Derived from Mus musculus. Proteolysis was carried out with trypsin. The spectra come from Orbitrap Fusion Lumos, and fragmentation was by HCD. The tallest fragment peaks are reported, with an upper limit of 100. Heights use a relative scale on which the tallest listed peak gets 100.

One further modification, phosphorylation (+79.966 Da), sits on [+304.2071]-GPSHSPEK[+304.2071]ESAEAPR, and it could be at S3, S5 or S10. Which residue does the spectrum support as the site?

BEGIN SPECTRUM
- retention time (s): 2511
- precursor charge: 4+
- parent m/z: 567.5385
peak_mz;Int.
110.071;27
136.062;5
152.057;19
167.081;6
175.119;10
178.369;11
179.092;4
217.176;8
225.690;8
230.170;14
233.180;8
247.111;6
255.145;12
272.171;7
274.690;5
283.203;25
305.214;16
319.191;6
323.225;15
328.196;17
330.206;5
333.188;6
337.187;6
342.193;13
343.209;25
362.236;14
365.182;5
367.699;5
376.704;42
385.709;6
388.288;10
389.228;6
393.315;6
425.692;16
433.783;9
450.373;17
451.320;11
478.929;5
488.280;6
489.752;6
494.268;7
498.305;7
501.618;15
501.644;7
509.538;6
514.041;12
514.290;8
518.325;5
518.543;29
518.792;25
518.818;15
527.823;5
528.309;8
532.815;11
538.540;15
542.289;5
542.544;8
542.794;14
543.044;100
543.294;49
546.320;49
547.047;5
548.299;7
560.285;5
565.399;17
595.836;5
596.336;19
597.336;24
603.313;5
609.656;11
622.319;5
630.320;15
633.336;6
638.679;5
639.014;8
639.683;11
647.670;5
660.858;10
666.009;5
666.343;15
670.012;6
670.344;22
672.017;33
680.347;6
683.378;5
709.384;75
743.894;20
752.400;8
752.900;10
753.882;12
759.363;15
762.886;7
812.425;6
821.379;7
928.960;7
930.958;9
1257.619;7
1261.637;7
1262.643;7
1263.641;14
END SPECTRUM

The peptide is [+304.2071]-GPSHS[+79.9663]PEK[+304.2071]ESAEAPR, with the modification on S5. A fit to b4^2 at 342.193, b3 at 546.320 and b4 at 683.378 is obtained with S5 and not with S3. Ion evidence (b5^2 at 425.692, y8^2 at 596.336 and y10^2 at 709.384) fits S5, not S10.

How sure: 99%
Assigned peaks:
| m/z | ion |
|---|---|
| 110.071 | H immonium |
| 175.119 | y1 |
| 255.145 | y2-NH3 |
| 272.171 | y2 |
| 305.214 | whole tag |
| 333.188 | b4-H2O^2 |
| 342.193 | b4^2 |
| 343.209 | y3 |
| 362.236 | b1 |
| 376.704 | b5-H3PO4^2 |
| 425.692 | b5^2 |
| 489.752 | b7-H3PO4^2 |
| 518.325 | a3 |
| 528.309 | b3-H2O |
| 543.044 | precursor-H3PO4^4 |
| 543.294 | y5 |
| 546.320 | b3 |
| 596.336 | y8^2 |
| 630.320 | y6 |
| 660.858 | y9^2 |
| 683.378 | b4 |
| 709.384 | y10^2 |
| 743.894 | y11-H3PO4^2 |
| 752.400 | b5-H3PO4 |
| 759.363 | y7 |
| 812.425 | y12-H3PO4^2 |